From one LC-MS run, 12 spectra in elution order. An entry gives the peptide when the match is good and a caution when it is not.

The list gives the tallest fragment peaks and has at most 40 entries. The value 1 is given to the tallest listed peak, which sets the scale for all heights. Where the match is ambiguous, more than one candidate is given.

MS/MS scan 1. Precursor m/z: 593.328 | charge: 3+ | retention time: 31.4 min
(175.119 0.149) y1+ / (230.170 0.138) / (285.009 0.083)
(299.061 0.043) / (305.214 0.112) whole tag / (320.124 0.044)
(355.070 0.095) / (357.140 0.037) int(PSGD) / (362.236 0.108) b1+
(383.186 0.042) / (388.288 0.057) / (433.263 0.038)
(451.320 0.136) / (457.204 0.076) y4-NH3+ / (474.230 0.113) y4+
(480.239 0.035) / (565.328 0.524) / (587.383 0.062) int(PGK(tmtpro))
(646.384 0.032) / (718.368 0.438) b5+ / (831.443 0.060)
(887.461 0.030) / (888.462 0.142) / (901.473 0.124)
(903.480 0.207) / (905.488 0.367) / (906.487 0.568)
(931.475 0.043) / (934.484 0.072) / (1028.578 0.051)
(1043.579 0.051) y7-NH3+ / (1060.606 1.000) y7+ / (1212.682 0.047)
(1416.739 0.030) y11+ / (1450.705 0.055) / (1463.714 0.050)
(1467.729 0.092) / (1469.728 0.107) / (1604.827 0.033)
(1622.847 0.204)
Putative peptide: (tmtpro)-GPSGDPGK(tmtpro)P(ox)GER
Confidence in the match: 40%
Competing matches: anything else (confidence 60%)

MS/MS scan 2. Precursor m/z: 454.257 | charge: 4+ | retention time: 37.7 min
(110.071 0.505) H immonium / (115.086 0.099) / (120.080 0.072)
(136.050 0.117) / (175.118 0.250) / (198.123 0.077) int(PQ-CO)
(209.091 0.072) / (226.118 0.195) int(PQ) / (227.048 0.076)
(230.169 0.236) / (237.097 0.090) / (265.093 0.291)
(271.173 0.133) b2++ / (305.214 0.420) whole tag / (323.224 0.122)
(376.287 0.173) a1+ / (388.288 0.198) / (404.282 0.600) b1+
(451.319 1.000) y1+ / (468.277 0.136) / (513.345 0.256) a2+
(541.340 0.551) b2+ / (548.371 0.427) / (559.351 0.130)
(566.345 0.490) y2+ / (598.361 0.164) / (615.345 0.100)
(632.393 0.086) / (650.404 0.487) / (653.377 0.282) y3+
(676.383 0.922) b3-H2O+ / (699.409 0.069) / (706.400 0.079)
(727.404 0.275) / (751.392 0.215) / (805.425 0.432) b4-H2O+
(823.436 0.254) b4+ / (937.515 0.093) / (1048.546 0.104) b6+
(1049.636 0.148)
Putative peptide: (tmtpro)-VHH(ox)EPQLSDK(tmtpro)
Confidence in the match: 70%
Competing matches: anything else (confidence 30%)

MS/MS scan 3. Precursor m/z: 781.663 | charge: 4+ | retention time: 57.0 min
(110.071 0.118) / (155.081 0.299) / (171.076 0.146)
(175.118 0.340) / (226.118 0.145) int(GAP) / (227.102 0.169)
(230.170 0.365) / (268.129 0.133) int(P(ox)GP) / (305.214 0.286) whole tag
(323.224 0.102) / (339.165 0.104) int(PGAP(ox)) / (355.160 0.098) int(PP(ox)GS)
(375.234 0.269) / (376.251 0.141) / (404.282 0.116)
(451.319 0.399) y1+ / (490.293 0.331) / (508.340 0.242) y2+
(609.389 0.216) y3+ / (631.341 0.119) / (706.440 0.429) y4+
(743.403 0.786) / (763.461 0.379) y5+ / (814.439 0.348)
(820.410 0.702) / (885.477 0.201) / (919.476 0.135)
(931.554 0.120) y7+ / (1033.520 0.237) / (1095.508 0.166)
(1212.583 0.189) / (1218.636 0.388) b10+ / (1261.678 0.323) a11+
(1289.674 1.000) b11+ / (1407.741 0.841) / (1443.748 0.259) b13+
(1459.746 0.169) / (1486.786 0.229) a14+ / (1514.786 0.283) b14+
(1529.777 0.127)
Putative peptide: (tmtpro)-GDRGETGALGAPGAP(ox)GPP(ox)GSPGPAGPTGK(tmtpro)
Confidence in the match: 10%
Competing matches: (tmtpro)-GDRGETGALGAPGAP(ox)GPPGSP(ox)GPAGPTGK(tmtpro) (confidence 10%); (tmtpro)-GDRGETGALGAPGAPGPP(ox)GSP(ox)GPAGPTGK(tmtpro) (confidence 10%); anything else (confidence 70%)

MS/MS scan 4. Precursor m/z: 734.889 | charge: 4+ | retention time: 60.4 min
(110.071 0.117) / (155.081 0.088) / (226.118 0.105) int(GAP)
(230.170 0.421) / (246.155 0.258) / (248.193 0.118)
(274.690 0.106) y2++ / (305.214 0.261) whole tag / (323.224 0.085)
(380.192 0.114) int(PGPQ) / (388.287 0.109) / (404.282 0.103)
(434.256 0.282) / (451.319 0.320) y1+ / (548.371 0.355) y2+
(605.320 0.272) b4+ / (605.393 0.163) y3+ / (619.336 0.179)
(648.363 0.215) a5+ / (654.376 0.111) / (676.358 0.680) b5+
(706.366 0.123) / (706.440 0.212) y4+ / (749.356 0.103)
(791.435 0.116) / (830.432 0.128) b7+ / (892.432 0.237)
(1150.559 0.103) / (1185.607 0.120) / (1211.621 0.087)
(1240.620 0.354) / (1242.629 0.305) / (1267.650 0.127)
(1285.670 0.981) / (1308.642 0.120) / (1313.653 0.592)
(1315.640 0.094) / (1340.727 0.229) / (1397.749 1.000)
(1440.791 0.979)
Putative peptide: (tmtpro)-GDAGAPGPQGPSGAP(ox)GPQGPTGVTGPK(tmtpro)
Confidence in the match: 25%
Competing matches: anything else (confidence 75%)

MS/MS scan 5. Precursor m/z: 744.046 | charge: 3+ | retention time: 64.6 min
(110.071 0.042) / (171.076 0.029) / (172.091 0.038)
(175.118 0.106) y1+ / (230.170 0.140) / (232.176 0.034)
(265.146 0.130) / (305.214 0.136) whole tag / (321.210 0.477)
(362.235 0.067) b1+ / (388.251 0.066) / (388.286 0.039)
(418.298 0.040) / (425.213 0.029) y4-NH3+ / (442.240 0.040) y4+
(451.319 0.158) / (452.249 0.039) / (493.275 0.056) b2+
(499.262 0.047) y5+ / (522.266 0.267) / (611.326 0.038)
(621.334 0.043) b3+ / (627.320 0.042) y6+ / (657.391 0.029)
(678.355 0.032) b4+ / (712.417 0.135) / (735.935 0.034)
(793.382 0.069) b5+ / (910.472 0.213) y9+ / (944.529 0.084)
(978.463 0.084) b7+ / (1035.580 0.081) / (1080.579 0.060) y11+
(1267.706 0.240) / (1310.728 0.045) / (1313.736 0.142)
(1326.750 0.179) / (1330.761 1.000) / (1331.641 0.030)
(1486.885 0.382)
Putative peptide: (tmtpro)-GMQGDQGATGLP(ox)GIQGPP(ox)GR
Confidence in the match: 70%
Competing matches: anything else (confidence 30%)

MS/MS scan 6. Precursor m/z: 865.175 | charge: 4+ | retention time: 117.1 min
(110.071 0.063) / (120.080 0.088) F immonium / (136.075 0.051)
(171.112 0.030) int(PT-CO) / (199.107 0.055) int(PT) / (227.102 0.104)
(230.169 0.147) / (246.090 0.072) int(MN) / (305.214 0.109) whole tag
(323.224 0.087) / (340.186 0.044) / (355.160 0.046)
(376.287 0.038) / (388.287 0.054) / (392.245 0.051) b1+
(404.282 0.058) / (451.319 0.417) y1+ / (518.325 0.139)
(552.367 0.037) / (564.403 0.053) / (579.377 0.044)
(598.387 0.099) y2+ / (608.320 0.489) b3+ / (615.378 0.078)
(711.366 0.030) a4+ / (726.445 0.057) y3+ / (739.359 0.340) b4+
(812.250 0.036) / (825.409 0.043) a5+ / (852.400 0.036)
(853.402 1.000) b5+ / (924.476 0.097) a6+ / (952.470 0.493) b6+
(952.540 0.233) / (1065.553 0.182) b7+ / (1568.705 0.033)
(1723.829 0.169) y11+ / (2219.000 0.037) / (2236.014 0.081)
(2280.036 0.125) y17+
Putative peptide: (tmtpro)-SSEMNVLIPTEGGDFNEFPVPEQFK(tmtpro), carrying a calcium ion in place of two protons (+37.947 Da) at an undetermined site
Confidence in the match: 40%
Competing matches: anything else (confidence 60%)

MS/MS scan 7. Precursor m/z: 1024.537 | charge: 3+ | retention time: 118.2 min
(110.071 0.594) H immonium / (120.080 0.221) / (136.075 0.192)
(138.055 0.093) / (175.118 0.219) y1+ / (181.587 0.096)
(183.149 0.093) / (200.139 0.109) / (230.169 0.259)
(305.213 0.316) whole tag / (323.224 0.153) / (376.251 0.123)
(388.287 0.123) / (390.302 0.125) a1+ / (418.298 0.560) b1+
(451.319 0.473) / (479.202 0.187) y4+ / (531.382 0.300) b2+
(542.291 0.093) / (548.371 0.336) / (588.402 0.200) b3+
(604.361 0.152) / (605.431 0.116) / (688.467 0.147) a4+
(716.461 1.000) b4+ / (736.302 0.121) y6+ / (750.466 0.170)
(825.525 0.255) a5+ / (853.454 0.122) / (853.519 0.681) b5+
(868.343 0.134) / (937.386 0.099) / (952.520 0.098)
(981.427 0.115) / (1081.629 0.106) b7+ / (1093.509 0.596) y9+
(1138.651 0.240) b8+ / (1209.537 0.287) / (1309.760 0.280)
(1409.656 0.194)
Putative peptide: (tmtpro)-LIGQHLN(deam)GLGLNQTVDLLMQESGC(cam)R
Confidence in the match: 90%
Matched intensity: 58%

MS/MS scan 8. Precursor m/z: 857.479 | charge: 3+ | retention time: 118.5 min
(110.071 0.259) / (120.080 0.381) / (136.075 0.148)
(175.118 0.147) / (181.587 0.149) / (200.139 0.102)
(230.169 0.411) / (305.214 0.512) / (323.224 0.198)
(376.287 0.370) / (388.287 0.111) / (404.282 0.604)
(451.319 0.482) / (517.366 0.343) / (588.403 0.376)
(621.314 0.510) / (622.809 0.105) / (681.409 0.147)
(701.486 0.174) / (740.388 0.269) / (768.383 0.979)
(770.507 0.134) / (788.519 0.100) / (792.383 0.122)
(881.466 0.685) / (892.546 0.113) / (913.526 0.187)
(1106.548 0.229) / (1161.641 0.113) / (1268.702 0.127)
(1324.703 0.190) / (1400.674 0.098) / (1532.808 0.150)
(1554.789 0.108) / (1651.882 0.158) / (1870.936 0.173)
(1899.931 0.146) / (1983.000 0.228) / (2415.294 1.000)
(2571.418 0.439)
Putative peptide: not identified

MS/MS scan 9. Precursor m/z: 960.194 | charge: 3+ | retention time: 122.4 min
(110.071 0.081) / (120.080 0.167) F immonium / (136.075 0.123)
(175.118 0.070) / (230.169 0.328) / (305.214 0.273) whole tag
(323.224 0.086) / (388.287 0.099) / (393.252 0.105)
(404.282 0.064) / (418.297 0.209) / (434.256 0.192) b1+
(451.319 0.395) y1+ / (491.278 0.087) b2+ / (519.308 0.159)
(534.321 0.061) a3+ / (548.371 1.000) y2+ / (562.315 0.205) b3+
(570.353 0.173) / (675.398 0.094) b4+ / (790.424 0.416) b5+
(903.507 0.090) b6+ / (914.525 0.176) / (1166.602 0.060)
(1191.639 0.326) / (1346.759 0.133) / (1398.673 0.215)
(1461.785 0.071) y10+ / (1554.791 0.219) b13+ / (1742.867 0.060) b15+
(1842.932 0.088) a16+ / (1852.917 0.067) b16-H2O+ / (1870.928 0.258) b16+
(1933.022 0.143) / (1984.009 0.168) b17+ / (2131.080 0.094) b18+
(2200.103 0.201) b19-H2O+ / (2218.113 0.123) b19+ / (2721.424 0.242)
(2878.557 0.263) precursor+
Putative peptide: (tmtpro)-EGALDLSGLSAVDTSQLFSIPK(tmtpro) and a sodium ion in place of a proton (+21.982 Da), position not fixed by the fragments
Confidence in the match: 90%

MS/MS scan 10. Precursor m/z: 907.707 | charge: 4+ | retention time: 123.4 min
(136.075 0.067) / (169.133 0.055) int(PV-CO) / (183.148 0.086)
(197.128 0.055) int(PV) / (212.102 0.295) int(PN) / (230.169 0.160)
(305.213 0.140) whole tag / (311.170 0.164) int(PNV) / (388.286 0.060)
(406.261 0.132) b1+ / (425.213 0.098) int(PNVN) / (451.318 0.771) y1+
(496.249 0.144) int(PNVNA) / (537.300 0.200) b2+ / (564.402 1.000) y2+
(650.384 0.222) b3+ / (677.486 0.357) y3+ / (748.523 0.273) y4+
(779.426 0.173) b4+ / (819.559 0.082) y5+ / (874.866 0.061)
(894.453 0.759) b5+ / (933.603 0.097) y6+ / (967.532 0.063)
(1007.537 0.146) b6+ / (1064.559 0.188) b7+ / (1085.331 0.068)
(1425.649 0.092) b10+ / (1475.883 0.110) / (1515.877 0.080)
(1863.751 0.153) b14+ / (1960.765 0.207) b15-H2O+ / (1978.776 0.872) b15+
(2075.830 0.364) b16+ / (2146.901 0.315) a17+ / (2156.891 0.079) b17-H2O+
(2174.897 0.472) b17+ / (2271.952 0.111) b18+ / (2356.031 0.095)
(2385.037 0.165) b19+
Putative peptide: (tmtpro)-TMLEDLGMDDEGDDDPVPLPNVNAAILK(tmtpro) and a sodium ion in place of a proton (+21.982 Da), position not fixed by the fragments
Confidence in the match: 90%

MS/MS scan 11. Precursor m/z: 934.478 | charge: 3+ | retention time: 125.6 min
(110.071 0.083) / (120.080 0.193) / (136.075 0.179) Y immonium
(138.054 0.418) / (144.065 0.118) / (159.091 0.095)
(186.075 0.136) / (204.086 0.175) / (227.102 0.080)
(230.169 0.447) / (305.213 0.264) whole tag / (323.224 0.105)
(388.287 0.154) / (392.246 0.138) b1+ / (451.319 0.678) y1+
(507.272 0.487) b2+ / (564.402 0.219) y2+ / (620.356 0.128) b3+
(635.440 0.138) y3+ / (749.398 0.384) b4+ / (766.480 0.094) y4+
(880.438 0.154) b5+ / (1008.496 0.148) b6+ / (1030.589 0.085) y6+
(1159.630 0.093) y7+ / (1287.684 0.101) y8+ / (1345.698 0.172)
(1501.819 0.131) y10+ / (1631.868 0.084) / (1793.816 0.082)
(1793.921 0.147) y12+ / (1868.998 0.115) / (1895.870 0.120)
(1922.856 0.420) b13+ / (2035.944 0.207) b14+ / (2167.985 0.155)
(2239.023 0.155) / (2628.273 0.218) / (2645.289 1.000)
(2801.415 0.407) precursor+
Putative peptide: (tmtpro)-SDLEMQYETLQEELMALK(tmtpro) plus a sodium ion in place of a proton (+21.982 Da), site not determined
Confidence in the match: 90%

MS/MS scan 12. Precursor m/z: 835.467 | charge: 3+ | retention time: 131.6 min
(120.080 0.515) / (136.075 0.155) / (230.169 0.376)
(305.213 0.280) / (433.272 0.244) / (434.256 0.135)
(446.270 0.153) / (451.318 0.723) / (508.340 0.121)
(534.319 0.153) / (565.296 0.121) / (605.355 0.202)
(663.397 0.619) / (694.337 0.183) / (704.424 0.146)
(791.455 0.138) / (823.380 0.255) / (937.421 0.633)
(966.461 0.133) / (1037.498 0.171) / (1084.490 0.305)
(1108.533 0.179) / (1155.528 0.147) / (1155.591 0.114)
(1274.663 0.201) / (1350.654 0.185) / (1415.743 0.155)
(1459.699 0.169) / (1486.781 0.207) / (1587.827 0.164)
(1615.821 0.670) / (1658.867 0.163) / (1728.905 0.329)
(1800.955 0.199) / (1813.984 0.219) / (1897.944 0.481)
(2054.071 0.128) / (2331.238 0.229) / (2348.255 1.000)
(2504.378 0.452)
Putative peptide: unassigned

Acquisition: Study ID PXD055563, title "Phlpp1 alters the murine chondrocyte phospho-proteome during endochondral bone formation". The sample originates from Mus musculus. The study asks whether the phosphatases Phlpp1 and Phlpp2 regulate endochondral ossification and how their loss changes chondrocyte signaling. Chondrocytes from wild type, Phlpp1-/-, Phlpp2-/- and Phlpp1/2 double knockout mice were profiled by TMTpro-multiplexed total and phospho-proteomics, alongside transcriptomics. Recorded for this sample: material: chondrocytes; extract: total protein (unenriched); fraction: 11. The peptides come from proteins digested with trypsin. Mass spectrometer used: Orbitrap Fusion Lumos.